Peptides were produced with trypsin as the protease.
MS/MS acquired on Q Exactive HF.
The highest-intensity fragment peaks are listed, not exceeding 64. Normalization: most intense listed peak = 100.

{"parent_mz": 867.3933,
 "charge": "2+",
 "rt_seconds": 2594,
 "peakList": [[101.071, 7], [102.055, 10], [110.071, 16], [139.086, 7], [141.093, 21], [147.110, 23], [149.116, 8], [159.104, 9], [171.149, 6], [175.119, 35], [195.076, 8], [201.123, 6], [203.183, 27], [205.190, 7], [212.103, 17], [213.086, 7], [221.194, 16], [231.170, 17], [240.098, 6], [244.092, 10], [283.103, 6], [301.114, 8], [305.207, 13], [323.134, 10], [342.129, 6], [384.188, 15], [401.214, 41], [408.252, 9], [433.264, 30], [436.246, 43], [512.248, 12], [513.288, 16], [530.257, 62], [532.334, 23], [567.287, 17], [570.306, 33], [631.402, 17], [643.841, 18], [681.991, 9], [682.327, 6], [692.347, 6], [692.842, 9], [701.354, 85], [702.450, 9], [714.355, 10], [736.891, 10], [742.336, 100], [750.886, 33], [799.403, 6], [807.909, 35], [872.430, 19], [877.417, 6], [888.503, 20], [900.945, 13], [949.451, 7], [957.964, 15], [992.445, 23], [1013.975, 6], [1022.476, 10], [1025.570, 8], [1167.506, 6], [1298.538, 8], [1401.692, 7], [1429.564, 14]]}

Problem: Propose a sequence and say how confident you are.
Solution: (itraq8)-MMFYDPDEPER (very high)

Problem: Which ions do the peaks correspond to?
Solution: y6 at 742.336; y4 at 530.257; b1 at 436.246; y3 at 401.214; y1 at 175.119; b5 at 992.445; b2 at 567.287; y3-NH3 at 384.188; y4-H2O at 512.248; immonium E at 102.055; b3 at 714.355; a1 at 408.252; y10 at 1298.538; int. PDE at 342.129; y9 at 1167.506; b4 at 877.417

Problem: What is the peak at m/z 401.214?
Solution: mz=401.214; ion=y3; description=the last 3 residues (PER), charge 1+

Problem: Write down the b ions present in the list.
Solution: b1, b2, b3, b4 and b5.